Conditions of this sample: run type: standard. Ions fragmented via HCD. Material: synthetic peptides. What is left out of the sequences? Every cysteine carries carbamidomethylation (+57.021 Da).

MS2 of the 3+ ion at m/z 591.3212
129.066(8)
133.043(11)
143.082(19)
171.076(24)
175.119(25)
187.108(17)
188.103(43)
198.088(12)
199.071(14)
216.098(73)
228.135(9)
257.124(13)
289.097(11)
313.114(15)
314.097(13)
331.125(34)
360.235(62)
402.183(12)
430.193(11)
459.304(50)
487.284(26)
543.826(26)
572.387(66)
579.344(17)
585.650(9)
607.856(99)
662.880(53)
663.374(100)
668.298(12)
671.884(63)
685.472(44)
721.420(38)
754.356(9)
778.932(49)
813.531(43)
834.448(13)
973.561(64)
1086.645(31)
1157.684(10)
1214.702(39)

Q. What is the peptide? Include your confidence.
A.
* NTDVQGALCQLLVGKR [99%]

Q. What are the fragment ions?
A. 175.119 -> y1, 360.235 -> y3, 459.304 -> y4, 572.387 -> y5, 685.472 -> y6, 813.531 -> y7, 973.561 -> y8, 487.284 -> y8²⁺, 1086.645 -> y9, 543.826 -> y9²⁺, 1157.684 -> y10, 579.344 -> y10²⁺, 1214.702 -> y11, 607.856 -> y11²⁺, 671.884 -> y12²⁺, 721.420 -> y13²⁺, 778.932 -> y14²⁺, 216.098 -> b2, 331.125 -> b3, 430.193 -> b4, 663.374 -> y12-NH3²⁺, 198.088 -> b2-H2O, 199.071 -> b2-NH3, 313.114 -> b3-H2O, 314.097 -> b3-NH3, 668.298 -> b7-H2O, 188.103 -> a2, 585.650 -> prec-NH3³⁺, 129.066 -> internal GA, 228.135 -> internal VQ, 257.124 -> internal QGA, 289.097 -> internal CQ, 402.183 -> internal LCQ, 133.043 -> immonium C(cam)